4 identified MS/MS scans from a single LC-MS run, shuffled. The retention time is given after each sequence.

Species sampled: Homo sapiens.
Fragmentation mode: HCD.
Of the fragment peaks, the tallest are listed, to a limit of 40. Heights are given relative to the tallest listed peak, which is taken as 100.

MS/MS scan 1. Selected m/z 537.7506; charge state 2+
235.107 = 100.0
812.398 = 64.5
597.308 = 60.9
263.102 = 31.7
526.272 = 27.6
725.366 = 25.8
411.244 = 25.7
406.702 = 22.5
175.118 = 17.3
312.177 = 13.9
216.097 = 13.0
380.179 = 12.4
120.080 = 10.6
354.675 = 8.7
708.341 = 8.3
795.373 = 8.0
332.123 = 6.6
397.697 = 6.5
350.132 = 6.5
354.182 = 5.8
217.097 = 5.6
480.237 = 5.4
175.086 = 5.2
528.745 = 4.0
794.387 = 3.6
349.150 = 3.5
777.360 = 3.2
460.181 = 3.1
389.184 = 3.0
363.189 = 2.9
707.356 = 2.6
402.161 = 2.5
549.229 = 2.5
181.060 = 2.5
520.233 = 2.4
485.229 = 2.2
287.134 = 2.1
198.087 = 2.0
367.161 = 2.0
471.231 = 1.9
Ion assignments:
120.080	imm. F
175.118	y(1)+
198.087	int. SQ-H2O
216.097	int. SQ
235.107	a(2)+
263.102	b(2)+
287.134	int. SQA
312.177	y(2)+
332.123	b(3)-H2O+
350.132	b(3)+
354.182	y(6)-H2O++
354.675	y(6)-NH3++
363.189	y(6)++
397.697	y(7)-H2O++
402.161	int. SQAD
406.702	y(7)++
411.244	y(3)+
460.181	b(4)-H2O+
471.231	y(8)-H2O++
480.237	y(8)++
526.272	y(4)+
528.745	prec-H2O++
549.229	b(5)+
597.308	y(5)+
707.356	y(6)-H2O+
708.341	y(6)-NH3+
725.366	y(6)+
794.387	y(7)-H2O+
795.373	y(7)-NH3+
812.398	y(7)+
Peptide call: DFSQADVHR, 99%
RT (min): 25.8

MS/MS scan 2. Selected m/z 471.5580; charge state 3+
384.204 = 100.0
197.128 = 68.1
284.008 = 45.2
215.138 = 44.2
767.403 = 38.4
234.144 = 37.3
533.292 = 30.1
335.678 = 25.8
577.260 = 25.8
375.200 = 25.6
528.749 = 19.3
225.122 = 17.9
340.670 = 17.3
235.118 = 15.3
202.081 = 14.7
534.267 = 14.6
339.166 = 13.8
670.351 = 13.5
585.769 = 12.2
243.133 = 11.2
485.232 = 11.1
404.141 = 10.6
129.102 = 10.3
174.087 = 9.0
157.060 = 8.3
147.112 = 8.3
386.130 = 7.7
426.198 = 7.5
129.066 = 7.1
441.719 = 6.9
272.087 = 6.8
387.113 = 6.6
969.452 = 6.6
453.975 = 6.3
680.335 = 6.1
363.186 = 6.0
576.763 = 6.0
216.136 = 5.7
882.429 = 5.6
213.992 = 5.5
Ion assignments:
129.102	y(1)-H2O+
147.112	y(1)+
174.087	int. NS-CO
202.081	int. NS
215.138	a(2)+
216.136	y(2)-H2O+
225.122	b(2)-H2O+
234.144	y(2)+
235.118	int. PH
243.133	b(2)+
335.678	y(6)++
339.166	b(3)-H2O+
363.186	y(3)+
375.200	y(7)-H2O++
384.204	y(7)++
404.141	int. NSSD
426.198	b(4)-H2O+
441.719	y(8)++
485.232	y(9)++
528.749	y(10)++
533.292	y(5)+
534.267	int. PHGIE
576.763	y(11)-H2O++
577.260	y(11)-NH3++
585.769	y(11)++
670.351	y(6)+
767.403	y(7)+
882.429	y(8)+
969.452	y(9)+
Peptide call: ELNSSDPHGIESK, 99%
RT (min): 24.3

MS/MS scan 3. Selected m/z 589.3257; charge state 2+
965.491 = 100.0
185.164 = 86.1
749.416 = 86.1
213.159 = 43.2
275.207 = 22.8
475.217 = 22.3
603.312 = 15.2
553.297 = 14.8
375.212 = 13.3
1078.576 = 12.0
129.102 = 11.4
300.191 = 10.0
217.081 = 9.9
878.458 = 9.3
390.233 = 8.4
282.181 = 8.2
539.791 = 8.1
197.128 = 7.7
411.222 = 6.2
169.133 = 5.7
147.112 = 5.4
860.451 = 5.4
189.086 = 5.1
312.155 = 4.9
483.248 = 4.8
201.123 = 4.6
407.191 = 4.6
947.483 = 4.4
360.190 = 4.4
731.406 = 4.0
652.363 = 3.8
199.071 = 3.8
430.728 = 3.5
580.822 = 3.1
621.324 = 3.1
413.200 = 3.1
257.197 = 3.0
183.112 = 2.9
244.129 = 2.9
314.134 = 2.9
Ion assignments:
129.102	y(1)-H2O+
147.112	y(1)+
169.133	int. PV-CO
183.112	int. LS-H2O
185.164	a(2)+
189.086	int. SE-CO
197.128	int. PV
199.071	int. SE-H2O
201.123	int. LS
213.159	b(2)+
217.081	int. SE
244.129	int. DK
257.197	y(2)-H2O+
275.207	y(2)+
282.181	b(3)-H2O+
300.191	b(3)+
314.134	int. SEP
360.190	int. PVY
375.212	y(6)++
390.233	y(3)+
407.191	int. YDK
411.222	b(4)-H2O+
413.200	int. SEPV
430.728	y(7)-H2O++
475.217	int. PVYD
483.248	y(8)++
539.791	y(9)++
553.297	y(4)+
603.312	int. PVYDK
652.363	y(5)+
731.406	y(6)-H2O+
749.416	y(6)+
860.451	y(7)-H2O+
878.458	y(7)+
947.483	y(8)-H2O+
965.491	y(8)+
1078.576	y(9)+
Peptide call: VLSEPVYDKK, 99%
RT (min): 32.1

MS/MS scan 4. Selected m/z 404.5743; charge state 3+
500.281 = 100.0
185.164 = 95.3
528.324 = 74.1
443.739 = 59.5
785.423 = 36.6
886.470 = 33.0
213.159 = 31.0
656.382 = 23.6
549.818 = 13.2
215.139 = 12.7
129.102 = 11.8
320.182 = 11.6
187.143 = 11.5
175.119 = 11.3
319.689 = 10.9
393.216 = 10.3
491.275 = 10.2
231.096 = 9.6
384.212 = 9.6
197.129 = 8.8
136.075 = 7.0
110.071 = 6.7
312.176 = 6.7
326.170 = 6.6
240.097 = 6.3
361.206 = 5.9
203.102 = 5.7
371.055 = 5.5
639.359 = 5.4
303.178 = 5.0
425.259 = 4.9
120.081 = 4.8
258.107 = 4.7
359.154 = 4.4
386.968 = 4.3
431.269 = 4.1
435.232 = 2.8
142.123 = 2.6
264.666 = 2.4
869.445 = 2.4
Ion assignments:
175.119	y(1)+
185.164	a(2)+
187.143	int. IT-CO
197.129	int. IT-H2O
203.102	int. TE-CO
213.159	b(2)+
215.139	int. IT
231.096	int. TE
240.097	int. EQ-H2O
258.107	int. EQ
264.666	y(4)++
303.178	y(2)+
320.182	y(5)-NH3++
359.154	int. TEQ
384.212	y(6)-H2O++
393.216	y(6)++
431.269	y(3)+
443.739	y(7)++
491.275	y(8)-H2O++
500.281	y(8)++
528.324	y(4)+
549.818	y(9)++
639.359	y(5)-NH3+
656.382	y(5)+
785.423	y(6)+
869.445	y(7)-NH3+
886.470	y(7)+
Peptide call: LVITEQPKQR, 99%
RT (min): 26.6